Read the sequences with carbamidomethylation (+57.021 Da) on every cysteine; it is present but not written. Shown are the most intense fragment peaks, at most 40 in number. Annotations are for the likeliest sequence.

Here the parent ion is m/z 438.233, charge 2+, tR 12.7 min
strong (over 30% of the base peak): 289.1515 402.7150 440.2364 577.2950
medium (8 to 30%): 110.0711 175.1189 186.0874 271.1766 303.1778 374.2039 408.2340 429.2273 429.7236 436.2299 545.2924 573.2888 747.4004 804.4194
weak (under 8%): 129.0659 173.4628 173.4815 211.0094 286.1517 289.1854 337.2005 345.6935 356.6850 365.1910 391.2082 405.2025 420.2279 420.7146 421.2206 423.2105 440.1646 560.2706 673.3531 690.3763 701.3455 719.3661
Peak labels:
* 110.0711 = imm(H)
* 129.0659 = b2
* 175.1189 = y1
* 186.0874 = b3
* 286.1517 = y2-NH3
* 289.1515 = y4²⁺
* 303.1778 = y2
* 345.6935 = y5²⁺
* 365.1910 = internal GGLH
* 374.2039 = y6²⁺
* 402.7150 = y7²⁺
* 408.2340 = a5
* 423.2105 = y3-NH3
* 429.2273 = prec-H2O²⁺
* 429.7236 = prec-NH3²⁺
* 436.2299 = b5
* 440.2364 = y3
* 545.2924 = a6
* 560.2706 = y4-NH3
* 573.2888 = b6
* 577.2950 = y4
* 673.3531 = y5-NH3
* 690.3763 = y5
* 701.3455 = b7
* 747.4004 = y6
* 804.4194 = y7
Sequence: AGGLHHQR
Match confidence: near certain, 99%
PTMs: none; Chemical formula: C36H58N16O10; Monoisotopic mass: 874.4522 Da; Bonds covered: 7 of 7; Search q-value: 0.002; Order not fixed by the main ion series: none

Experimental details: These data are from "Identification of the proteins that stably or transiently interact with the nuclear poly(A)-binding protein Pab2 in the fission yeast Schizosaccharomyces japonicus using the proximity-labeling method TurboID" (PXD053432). Sample organism: Schizosaccharomyces japonicus. The study asks which proteins stably or transiently associate with the nuclear poly(A)-binding protein Pab2 in fission yeast Schizosaccharomyces japonicus, as part of work on Pab2's role in centromeric heterochromatin. Biotinylated proteins from a strain expressing Pab2-TurboID were compared with those from the untagged parental strain. The protease used was trypsin. Instrument = Orbitrap Fusion; fragmentation = HCD.